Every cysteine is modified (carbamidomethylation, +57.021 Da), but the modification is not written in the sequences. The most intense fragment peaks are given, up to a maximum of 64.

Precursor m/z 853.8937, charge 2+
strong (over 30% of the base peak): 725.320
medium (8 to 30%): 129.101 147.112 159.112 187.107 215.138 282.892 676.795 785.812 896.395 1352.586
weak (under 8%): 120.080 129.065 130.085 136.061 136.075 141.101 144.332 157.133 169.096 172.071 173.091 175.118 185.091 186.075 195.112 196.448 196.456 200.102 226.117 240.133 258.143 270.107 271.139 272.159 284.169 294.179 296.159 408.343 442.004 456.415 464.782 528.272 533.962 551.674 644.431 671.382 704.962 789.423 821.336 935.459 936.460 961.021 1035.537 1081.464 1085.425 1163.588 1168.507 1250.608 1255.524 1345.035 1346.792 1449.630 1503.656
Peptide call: SVAPPSSNAGGGMNDAFK 0.99
Mods: none | Chemical formula: C71H111N21O26S | Theoretical neutral mass: 1705.7730 Da | Matched intensity: 57% | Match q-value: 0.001 | Protein: Far upstream element (FUSE) binding protein 1 (FUBP1, A0A671VBB2) | Location: 6-23 | Measured neutral mass: 1705.773 Da | Residues the ladder does not order: S1-V2, N8-A9, M13-A16
Peak labels: y1 = 147.112, y2 = 294.179, y6 = 725.320, y9 = 896.395, y11 = 1081.464, y12 = 1168.507, y13 = 1255.524, y14 = 1352.586, y14²⁺ = 676.795, y15 = 1449.630, b2 = 187.107, b3 = 258.143, y1-H2O = 129.101, y1-NH3 = 130.085, y16-NH3 = 1503.656, b2-H2O = 169.096, b3-H2O = 240.133, a2 = 159.112, AG internal = 129.065, GGG internal = 172.071, PS internal = 185.091, PP internal = 195.112, imm F = 120.080

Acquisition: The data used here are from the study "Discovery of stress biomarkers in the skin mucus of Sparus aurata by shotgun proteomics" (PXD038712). Taxon: Sparus aurata. enzyme=trypsin. Instrument: Q Exactive.